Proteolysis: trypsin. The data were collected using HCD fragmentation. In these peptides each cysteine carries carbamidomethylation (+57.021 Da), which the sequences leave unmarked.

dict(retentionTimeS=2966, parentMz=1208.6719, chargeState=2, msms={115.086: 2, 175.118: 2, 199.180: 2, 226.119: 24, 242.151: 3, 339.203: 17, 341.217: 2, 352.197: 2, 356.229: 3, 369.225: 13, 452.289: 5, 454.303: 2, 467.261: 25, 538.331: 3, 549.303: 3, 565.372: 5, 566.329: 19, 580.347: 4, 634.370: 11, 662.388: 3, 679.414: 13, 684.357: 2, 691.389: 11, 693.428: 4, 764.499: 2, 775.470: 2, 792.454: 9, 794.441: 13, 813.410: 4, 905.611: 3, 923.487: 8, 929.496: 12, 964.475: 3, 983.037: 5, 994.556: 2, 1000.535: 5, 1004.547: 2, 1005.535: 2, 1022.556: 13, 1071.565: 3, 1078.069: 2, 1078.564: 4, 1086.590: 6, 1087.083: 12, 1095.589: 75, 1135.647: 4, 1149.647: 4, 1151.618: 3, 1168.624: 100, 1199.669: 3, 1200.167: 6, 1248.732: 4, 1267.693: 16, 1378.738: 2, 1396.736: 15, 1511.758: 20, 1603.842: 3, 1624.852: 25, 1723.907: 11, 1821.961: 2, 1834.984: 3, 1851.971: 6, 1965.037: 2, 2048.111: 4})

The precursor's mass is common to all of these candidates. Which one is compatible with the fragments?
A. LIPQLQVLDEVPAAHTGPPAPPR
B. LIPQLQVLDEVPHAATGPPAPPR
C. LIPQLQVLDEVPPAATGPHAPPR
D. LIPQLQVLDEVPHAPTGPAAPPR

Option A. The b and y ions that match come to 23 for A, 21 for B, 19 for C and 19 for D.

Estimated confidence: 0.99
Labelled peaks: y1 (175.118), y3 (369.225), y6 (634.370), y7 (691.389), y9 (929.496), y10 (1000.535), y11 (1071.565), y12 (1168.624), y13 (1267.693), y14 (1396.736), y15 (1511.758), y16 (1624.852), y17 (1723.907), y18 (1851.971), y19 (1965.037), y19^2 (983.037), y21^2 (1095.589), b4 (452.289), b5 (565.372), b6 (693.428), b10 (1149.647), b11 (1248.732), b20 (2048.111), y3-NH3 (352.197), y12-NH3 (1151.618), y14-H2O (1378.738), y21-H2O^2 (1086.590), y21-NH3^2 (1087.083), b7-NH3 (775.470), a2 (199.180), precursor-H2O^2 (1199.669), precursor-NH3^2 (1200.167), int PQ (226.119), int QL (242.151), int IPQ (339.203), int LQV (341.217), int LQVL (454.303), int PQLQ (467.261), int PQLQV (566.329), int PQLQVL (679.414)